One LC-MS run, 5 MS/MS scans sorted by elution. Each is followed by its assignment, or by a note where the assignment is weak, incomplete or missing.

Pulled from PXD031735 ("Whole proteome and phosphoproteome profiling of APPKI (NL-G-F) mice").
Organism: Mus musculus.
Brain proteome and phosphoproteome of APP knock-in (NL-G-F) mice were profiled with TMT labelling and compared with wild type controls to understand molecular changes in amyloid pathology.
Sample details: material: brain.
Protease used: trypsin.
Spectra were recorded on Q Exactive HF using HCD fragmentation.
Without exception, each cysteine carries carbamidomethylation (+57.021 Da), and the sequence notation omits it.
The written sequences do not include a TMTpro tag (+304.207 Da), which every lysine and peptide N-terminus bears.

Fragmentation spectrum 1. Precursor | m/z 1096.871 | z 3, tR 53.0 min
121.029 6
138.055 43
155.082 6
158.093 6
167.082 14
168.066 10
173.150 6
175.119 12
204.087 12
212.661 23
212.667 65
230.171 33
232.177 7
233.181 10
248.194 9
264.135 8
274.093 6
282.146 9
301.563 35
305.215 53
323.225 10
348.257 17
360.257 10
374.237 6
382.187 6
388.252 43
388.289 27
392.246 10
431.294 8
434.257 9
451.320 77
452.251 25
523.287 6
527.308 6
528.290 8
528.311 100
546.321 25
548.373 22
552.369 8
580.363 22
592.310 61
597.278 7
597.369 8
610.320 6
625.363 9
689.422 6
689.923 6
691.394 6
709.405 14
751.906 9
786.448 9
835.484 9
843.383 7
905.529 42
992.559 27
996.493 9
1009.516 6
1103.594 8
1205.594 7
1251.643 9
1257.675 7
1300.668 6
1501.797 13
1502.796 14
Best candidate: M[+15.9949]AS[+79.9663]PPPSGPPSAAHTPFHQSPVEEK with an M+1 precursor (65%); or M[+15.9949]ASPPPS[+79.9663]GPPSAAHTPFHQSPVEEK with an M+1 precursor (15%)
The site of the modification is ambiguous.
Measured neutral mass: 3287.591 Da (M+1 peak)
Matched peaks, taking the likeliest candidate: [(264.135, "internal PPS-H2O"), (282.146, "internal PPS"), (305.215, "intact tag"), (382.187, "internal PFH"), (451.320, "y1+"), (452.251, "b1+"), (523.287, "b2+"), (580.363, "y2+"), (592.310, "b3-H3PO4+"), (597.278, "internal PFHQS"), (691.394, "y3-H2O+"), (709.405, "y3+"), (843.383, "b14++"), (905.529, "y5+"), (992.559, "y6+"), (1103.594, "y7-NH3+"), (1257.675, "y8+"), (1501.797, "y10+"), (1502.796, "y10+ isotope")]

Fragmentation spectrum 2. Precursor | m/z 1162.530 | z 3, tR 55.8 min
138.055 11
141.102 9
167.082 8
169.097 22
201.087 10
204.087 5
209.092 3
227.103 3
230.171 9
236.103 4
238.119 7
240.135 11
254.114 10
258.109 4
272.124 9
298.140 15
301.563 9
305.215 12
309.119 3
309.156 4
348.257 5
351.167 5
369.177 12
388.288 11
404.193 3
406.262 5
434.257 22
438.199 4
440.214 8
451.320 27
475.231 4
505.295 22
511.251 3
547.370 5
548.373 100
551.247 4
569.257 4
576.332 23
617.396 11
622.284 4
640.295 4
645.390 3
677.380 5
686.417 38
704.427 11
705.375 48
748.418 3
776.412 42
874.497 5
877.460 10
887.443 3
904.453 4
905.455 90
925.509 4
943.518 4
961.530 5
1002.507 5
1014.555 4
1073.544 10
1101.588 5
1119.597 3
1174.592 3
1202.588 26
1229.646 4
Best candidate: EAAEAEPAEPSS[+79.9663]PAAEAEGASASSTSS[+79.9663]PK with an M+1 precursor (30%); or EAAEAEPAEPSSPAAEAEGASASS[+79.9663]TSS[+79.9663]PK with an M+1 precursor (15%); or EAAEAEPAEPSSPAAEAEGASAS[+79.9663]STSS[+79.9663]PK with an M+1 precursor (10%); or EAAEAEPAEPSSPAAEAEGASASST[+79.9663]SS[+79.9663]PK with an M+1 precursor (10%)
The site of the modification is ambiguous.
Measured neutral mass: 3484.568 Da (M+1 peak)
Matched peaks, taking the likeliest candidate: [(141.102, "internal PA-CO"), (169.097, "internal PA"), (201.087, "internal AE"), (209.092, "internal EP-H2O"), (227.103, "internal EP"), (240.135, "internal PAA"), (254.114, "internal AAE-H2O"), (258.109, "internal AEG"), (272.124, "internal AAE"), (298.140, "internal AEP"), (305.215, "intact tag"), (369.177, "internal AEPA"), (406.262, "a1+"), (434.257, "b1+"), (440.214, "internal PAAEA"), (451.320, "y1+"), (505.295, "b2+"), (548.373, "y2+"), (569.257, "internal PAAEAE"), (576.332, "b3+"), (617.396, "y3-H3PO4+"), (677.380, "a4+"), (704.427, "y4-H3PO4+"), (705.375, "b4+"), (748.418, "a5+"), (776.412, "b5+"), (877.460, "a6+"), (887.443, "b6-H2O+"), (905.455, "b6+"), (1002.507, "b7+"), (1073.544, "b8+"), (1174.592, "a9+"), (1202.588, "b9+")]

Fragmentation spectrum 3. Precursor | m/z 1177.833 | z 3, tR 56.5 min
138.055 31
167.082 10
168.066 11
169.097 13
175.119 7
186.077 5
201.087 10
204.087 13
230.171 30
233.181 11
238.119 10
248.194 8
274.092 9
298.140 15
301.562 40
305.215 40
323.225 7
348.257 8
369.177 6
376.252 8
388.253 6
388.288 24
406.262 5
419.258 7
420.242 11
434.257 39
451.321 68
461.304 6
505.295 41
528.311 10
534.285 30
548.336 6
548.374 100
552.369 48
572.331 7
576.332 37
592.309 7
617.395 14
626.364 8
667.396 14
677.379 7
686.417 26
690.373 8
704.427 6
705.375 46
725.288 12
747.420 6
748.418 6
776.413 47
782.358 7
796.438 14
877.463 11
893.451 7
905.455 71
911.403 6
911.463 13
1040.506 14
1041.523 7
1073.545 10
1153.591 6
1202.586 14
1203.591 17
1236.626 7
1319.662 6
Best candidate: NDGVKES[+79.9663]S[+79.9663]ES[+79.9663]TNTT[+79.9663]IEDEDTK (15%); or NDGVKESS[+79.9663]ES[+79.9663]T[+79.9663]NTT[+79.9663]IEDEDTK (10%); or NDGVKES[+79.9663]S[+79.9663]EST[+79.9663]NTT[+79.9663]IEDEDTK (10%); or NDGVKES[+79.9663]SES[+79.9663]T[+79.9663]NTT[+79.9663]IEDEDTK (10%)
The site of the modification is ambiguous.
Measured neutral mass: 3530.477 Da
Matched peaks, taking the likeliest candidate: [(305.215, "intact tag"), (419.258, "b1+"), (451.321, "y1+"), (534.285, "b2+"), (552.369, "y2+"), (626.364, "b6++"), (667.396, "y3+"), (690.373, "b4+"), (704.427, "internal DGVK"), (796.438, "y4+"), (893.451, "y5-H2O+"), (911.463, "y5+"), (1040.506, "y6+"), (1153.591, "y7+"), (1236.626, "y8-H3PO4+")]

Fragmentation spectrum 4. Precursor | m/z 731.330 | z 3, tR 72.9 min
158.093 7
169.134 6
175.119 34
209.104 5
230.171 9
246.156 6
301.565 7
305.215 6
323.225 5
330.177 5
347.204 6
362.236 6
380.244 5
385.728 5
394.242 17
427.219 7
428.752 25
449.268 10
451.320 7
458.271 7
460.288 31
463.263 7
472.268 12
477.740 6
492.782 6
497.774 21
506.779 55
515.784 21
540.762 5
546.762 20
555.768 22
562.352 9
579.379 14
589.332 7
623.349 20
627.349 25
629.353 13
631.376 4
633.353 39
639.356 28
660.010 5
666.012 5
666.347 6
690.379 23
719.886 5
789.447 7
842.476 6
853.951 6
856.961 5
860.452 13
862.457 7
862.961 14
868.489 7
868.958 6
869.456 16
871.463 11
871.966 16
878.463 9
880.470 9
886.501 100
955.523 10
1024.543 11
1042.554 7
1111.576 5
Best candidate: GSLS[+79.9663]RS[+79.9663]SS[+79.9663]PVTELTAR (95%)
Mods: phosphorylation on S4, phosphorylation on S6 and phosphorylation on S8
Chemical formula: C75[13C]7H146N23[15N]2O38P3
Monoisotopic mass: 2190.9649 Da
Share of listed intensity explained: 37%
Taxon: Mus musculus
Measured neutral mass: 2190.968 Da
Residues whose order the peaks leave open: S4-S8
Matched peaks: [(158.093, "y1-NH3+"), (175.119, "y1+"), (246.156, "y2+"), (305.215, "intact tag"), (330.177, "y3-NH3+"), (347.204, "y3+"), (362.236, "b1+"), (394.242, "b5-H3PO4++"), (427.219, "internal PVTE"), (449.268, "b2+"), (460.288, "y4+"), (477.740, "b6-H3PO4++"), (562.352, "b3+"), (589.332, "y5+"), (631.376, "b4-H3PO4+"), (690.379, "y6+"), (789.447, "y7+"), (868.489, "y8-H2O+"), (886.501, "y8+"), (955.523, "y9-H3PO4+"), (1042.554, "y10-H3PO4+")]

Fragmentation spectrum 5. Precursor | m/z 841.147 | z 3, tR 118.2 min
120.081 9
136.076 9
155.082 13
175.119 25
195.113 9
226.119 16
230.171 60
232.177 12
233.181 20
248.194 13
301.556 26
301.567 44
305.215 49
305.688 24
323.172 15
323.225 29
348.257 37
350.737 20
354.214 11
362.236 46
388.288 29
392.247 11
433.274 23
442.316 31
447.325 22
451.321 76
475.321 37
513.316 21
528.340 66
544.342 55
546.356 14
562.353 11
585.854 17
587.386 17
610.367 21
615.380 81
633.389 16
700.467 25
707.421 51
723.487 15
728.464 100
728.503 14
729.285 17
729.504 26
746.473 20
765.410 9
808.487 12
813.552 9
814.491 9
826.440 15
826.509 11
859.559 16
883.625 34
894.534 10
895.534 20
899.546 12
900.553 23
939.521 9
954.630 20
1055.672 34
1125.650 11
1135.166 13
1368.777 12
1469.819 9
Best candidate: GIS[+79.9663]ALLLNQGN[+0.9840]GDKK (90%)
Mods: phosphorylation on S3 and deamidation on N11
Chemical formula: C89[13C]21H189N22[15N]6O35P
Monoisotopic mass: 2520.4134 Da
Share of listed intensity explained: 46%
Measured neutral mass: 2520.419 Da
Residues whose order the peaks leave open: S3-L5, N8-G10, G12-D13
Matched peaks: [(305.215, "intact tag"), (362.236, "b1+"), (442.316, "y2++"), (447.325, "a2+"), (451.321, "y1+"), (475.321, "b2+"), (528.340, "y4++"), (544.342, "b3-H3PO4+"), (585.854, "y5++"), (615.380, "b4-H3PO4+"), (728.464, "b5-H3PO4+"), (808.487, "precursor-H3PO4+++"), (826.440, "b5+"), (883.625, "y2+"), (939.521, "b6+"), (954.630, "b7-H3PO4+"), (1055.672, "y4+"), (1368.777, "b11-H3PO4+"), (1469.819, "y8+")]